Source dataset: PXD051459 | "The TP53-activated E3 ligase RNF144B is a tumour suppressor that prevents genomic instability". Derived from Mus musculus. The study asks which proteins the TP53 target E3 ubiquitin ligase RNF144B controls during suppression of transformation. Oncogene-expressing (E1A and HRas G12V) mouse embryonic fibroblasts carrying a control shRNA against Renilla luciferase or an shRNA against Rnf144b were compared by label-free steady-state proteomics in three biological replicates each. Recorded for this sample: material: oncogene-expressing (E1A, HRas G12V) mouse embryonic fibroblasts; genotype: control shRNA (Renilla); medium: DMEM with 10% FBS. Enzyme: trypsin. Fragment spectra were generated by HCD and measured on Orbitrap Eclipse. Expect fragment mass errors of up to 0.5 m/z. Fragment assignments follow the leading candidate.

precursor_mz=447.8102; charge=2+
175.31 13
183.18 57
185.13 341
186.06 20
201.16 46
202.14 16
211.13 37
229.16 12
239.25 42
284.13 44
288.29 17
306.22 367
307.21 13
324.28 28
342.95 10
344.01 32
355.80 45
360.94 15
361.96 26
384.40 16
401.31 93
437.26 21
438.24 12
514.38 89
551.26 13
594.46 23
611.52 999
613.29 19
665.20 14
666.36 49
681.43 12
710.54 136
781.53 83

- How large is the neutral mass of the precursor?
  From (m/z − 1.00728) × 2 we get 893.606 Da.

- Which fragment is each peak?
  401.31 -> y3; 611.52 -> y5; 306.22 -> y5++; 710.54 -> y6; 355.80 -> y6++; 781.53 -> y7; 185.13 -> b2; 284.13 -> b3; 594.46 -> y5-NH3

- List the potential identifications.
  {"LAVLPLIR": "good, 85%", "LAVPLLIR": "speculative, 10%"}